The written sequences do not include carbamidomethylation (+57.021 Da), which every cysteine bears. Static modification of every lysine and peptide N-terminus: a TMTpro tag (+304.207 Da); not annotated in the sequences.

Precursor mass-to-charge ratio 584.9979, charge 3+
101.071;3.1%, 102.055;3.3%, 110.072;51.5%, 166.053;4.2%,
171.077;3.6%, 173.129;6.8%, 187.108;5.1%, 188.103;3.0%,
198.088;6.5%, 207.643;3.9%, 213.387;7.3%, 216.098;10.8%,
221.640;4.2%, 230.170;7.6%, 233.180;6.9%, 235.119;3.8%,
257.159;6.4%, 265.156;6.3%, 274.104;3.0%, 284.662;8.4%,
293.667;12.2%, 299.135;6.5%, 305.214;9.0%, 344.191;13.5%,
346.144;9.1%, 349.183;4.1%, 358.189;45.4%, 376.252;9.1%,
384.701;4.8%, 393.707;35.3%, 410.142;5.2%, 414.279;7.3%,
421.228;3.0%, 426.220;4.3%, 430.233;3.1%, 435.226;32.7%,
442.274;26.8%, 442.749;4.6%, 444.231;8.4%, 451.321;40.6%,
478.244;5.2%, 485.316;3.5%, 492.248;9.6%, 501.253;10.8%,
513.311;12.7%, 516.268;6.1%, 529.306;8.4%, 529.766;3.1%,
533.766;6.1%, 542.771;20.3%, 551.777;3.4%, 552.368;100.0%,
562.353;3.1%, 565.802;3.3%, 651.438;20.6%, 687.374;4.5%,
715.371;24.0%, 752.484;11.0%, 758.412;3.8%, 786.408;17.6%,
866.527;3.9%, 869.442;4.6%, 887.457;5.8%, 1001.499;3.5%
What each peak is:
  552.37 y2+
  110.07 Imm-H
  358.19 b4++
  451.32 y1+
  393.71 b5++
  435.23 b6-H2O++
  442.27 b1+
  715.37 b4+
  651.44 y3+
  542.77 b8-H2O++
  786.41 b5+
  293.67 b3++
  752.48 y4+
  216.10 internal-TN
  501.25 b7++
  492.25 b7-H2O++
  305.21 tag ion
  284.66 b3-H2O++
  444.23 b6++
  529.31 b2+
  414.28 a1+
  198.09 internal-TN-H2O
  265.16 b2++
  887.46 b6+
  384.70 b5-H2O++
  869.44 b6-H2O+
  687.37 a4+
  221.64 b1++
  349.18 b4-H2O++
  866.53 y5+
  758.41 a5+
  1001.50 b7+
  551.78 b8++
  102.06 Imm-E
  188.10 internal-TN-CO
  274.10 internal-SGE
Possible peptides: {"HSGEATNTVTK": "very high"}
Molecular formula: C62[13C]14H127N17[15N]4O25 | Intensity explained: 78% | Bond coverage: 10 of 10 | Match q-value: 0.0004 | From protein: CCR4-NOT transcription complex subunit 1 (CNOT1, A5YKK6) | Position in protein: 1949-1959 | Protein's organism: Homo sapiens

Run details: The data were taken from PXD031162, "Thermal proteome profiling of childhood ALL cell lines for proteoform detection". Sample organism: Homo sapiens. Proteins were proteolysed with trypsin. Spectra from Q Exactive HF, fragmentation method HCD.